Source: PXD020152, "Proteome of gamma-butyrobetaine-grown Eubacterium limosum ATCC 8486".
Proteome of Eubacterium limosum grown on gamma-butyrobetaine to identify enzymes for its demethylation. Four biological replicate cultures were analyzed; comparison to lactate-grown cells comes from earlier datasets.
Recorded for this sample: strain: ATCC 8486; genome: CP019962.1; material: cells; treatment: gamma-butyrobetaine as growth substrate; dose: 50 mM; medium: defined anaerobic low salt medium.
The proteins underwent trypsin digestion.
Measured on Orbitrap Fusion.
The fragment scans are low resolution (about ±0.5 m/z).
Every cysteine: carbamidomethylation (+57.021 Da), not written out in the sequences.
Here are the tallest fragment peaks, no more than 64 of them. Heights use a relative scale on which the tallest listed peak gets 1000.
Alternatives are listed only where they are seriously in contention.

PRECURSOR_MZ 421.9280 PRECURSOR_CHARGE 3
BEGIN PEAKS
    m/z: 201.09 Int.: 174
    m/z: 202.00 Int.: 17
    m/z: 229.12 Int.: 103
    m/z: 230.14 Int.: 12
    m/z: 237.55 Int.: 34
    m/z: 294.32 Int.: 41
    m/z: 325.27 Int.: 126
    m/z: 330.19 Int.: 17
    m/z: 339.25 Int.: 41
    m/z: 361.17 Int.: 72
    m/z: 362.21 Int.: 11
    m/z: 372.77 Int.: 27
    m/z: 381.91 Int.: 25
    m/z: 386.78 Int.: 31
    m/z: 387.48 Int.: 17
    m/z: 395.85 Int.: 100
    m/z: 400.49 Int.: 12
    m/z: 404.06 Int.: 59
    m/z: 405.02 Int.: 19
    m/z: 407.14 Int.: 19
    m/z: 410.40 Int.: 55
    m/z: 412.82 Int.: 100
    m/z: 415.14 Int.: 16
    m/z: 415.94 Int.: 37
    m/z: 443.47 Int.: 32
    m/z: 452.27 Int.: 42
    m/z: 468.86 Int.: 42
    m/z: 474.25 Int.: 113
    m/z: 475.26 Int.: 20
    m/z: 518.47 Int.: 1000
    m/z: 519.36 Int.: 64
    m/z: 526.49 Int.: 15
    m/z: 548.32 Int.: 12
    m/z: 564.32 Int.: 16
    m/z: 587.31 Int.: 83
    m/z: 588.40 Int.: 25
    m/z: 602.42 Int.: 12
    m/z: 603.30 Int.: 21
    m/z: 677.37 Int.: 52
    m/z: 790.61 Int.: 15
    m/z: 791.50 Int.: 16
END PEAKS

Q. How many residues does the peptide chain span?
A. Residue count: 11.

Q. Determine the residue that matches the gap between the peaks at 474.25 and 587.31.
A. Observed difference: 113.06. Matching residue: leucine or isoleucine (L/I). Residue mass: 113.08.

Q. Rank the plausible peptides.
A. DLVHVIILVDK
Confidence in the match: 99%
Not ruled out: none

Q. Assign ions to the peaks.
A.
m/z 518.47: y(9)(2+)
m/z 201.09: a(2)
m/z 474.25: y(4)
m/z 229.12: b(2)
m/z 395.85: b(7)(2+)
m/z 587.31: y(5)
m/z 361.17: y(3)
m/z 677.37: b(6)
m/z 468.86: y(8)(2+)
m/z 452.27: b(8)(2+)
m/z 294.32: y(5)(2+)
m/z 339.25: b(6)(2+)
m/z 415.94: parent-H2O(3+)
m/z 237.55: y(4)(2+)
m/z 386.78: b(7)-H2O(2+)
m/z 588.40: y(5) M+1
m/z 475.26: y(4) M+1
m/z 564.32: b(5)
m/z 362.21: y(3) M+1

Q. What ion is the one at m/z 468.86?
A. That peak, m/z 468.86, is y(8)(2+): the last 8 residues (HVIILVDK), charge 2+.

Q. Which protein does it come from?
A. Ribosomal RNA small subunit methyltransferase G (rsmG, A0AAC9QS08), residues 207 to 217.